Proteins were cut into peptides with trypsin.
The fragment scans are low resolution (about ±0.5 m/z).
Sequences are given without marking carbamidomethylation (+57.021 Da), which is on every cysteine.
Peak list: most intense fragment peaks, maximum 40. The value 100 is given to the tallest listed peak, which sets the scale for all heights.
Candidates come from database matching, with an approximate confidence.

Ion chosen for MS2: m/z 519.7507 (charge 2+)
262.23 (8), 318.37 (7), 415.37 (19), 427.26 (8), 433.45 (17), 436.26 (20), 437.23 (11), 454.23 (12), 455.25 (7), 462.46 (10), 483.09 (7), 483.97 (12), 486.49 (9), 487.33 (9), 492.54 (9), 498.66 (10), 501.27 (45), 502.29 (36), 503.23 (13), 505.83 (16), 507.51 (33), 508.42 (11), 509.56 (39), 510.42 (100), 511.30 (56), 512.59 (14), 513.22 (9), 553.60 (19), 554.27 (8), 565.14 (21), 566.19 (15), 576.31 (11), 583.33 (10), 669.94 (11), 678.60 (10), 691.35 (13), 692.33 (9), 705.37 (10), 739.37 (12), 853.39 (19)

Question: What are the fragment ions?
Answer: y_2 262.23, y_4 462.46, y_5 576.31, y_6 739.37, y_7 853.39, y_7^2+ 427.26, prec-18^2+ 510.42

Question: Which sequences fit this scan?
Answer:
1. NANYNTVSR [near certain, 99%]

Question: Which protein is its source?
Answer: Sulfotransferase 1C4 (CGI_10004188, K1PR19), residues 70 to 78 (other genes whose proteins hold it: 2).